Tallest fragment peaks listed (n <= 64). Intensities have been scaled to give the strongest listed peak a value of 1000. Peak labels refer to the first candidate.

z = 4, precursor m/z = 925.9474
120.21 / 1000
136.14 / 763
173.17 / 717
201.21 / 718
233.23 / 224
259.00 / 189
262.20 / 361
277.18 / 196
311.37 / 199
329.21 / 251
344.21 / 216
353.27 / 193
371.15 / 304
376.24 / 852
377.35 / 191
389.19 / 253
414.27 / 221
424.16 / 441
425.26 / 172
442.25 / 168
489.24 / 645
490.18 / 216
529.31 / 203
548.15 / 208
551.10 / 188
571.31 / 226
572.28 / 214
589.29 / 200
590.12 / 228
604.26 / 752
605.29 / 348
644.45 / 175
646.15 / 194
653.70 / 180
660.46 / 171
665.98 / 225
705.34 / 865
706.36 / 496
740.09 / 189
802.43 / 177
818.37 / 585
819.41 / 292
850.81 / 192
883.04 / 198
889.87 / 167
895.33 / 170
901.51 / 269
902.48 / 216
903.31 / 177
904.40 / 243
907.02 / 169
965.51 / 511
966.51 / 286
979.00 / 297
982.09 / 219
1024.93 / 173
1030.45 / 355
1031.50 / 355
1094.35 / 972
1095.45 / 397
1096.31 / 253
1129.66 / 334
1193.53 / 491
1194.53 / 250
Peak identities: imm(F) at 120.21, imm(Y) at 136.14, a2 at 173.17, b2 at 201.21, y2 at 262.20, y6²⁺ or b4-H2O at 353.27, b4 at 371.15, y3 at 376.24, y3+i at 377.35, a5 at 414.27, b5 at 442.25, y4 at 489.24, y4+i at 490.18, b6-H2O at 571.31, b6 at 589.29, y5 at 604.26, y5+i at 605.29, b7 at 660.46, y6 at 705.34, y6+i at 706.36, y7 at 818.37, y7+i at 819.41, y15²⁺ or b10-NH3 at 901.51, b19²⁺ at 907.02, y8 at 965.51, y8+i at 966.51, b21²⁺ at 979.00, y9 at 1094.35, y9+i at 1095.45, y10 at 1193.53, y10+i at 1194.53
Peptide candidates:
  SLIGAFAGSNPAAFHAQDGSGYQFLVEM[Oxidation]LTDLNSR (prob. 0.99)
Modifications: oxidation on M28 | Formula: C163H246N44O53S | Error: -0.6 ppm | Intensity explained: 65% | Bond coverage: 16 of 34 | Neutral mass: 3699.760 Da | Order taken from the database: S1-L2, I3-G4, G8-G19, S20-G21, Y22-L25, S34-R35

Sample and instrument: Peptides were generated by digestion with trypsin. The data come from Orbitrap Fusion Lumos. MS2 resolution: low (0.5 m/z tolerance).